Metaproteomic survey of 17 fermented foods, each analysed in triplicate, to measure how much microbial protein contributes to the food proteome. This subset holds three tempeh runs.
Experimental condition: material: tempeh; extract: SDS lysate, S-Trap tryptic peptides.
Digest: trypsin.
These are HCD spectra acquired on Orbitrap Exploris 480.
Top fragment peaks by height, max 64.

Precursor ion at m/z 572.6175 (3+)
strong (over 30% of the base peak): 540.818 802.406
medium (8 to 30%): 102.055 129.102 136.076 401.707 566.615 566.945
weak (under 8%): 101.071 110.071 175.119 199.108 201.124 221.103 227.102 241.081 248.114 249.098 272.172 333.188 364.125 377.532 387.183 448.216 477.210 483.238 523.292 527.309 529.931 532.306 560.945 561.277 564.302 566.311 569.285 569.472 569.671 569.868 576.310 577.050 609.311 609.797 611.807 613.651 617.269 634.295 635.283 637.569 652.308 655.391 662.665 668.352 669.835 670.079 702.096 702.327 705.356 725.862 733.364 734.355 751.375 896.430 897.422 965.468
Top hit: QHDITGVYPEKDTGR
Estimated probability: 99%
Alternatives: none in contention
PTMs: none
Formula: C73H114N22O26
Calculated monoisotopic mass: 1714.8275 Da
Intensity explained: 58%
Cleavages seen: 13 of 14
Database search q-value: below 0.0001
Residues whose order the peaks leave open: T13-G14
Assignments:
* 101.071 = a1
* 102.055 = imm. E
* 110.071 = imm. H
* 136.076 = imm. Y
* 175.119 = y1
* 199.108 = int PE-CO
* 227.102 = int PE
* 248.114 = b2-H2O
* 249.098 = b2-NH3
* 333.188 = y3
* 364.125 = b3-NH3
* 401.707 = y7 2+
* 448.216 = y4
* 477.210 = b4-NH3
* 483.238 = y8 2+
* 529.931 = y14 3+
* 561.277 = y10 2+
* 566.615 = parent-H2O 3+
* 566.945 = parent-NH3 3+
* 576.310 = y5
* 611.807 = y11 2+
* 634.295 = b6-H2O
* 635.283 = b6-NH3
* 652.308 = b6
* 668.352 = y12 2+
* 705.356 = y6
* 725.862 = y13 2+
* 733.364 = b7-H2O
* 751.375 = b7
* 802.406 = y7
* 896.430 = b8-H2O
* 965.468 = y8